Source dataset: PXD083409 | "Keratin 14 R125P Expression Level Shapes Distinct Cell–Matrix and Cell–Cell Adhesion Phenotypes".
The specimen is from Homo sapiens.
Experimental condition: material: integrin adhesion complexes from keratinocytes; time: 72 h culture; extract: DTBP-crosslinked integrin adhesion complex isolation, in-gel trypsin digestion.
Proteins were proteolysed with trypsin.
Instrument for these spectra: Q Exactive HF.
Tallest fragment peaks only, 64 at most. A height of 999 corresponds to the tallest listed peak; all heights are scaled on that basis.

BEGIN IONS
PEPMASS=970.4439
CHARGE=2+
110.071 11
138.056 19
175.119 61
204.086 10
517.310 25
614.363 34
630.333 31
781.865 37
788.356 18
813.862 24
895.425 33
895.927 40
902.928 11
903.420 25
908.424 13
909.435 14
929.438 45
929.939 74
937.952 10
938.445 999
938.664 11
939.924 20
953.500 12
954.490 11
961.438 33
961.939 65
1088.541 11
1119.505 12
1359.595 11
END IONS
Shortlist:
  LAESHVESASNM[+15.9949]EQLTR + a sodium ion in place of a proton (+21.982 Da) (site open)	0.35
Precursor neutral mass: 1938.873 Da
Peaks accounted for:
938.45	prec-CH4SO(2+)
961.94	prec-NH3(2+)
175.12	y1
781.87	y14-CH4SO(2+)
961.44	prec-H2O(2+)
517.31	y4
813.86	y14(2+)
788.36	b7
110.07	H immonium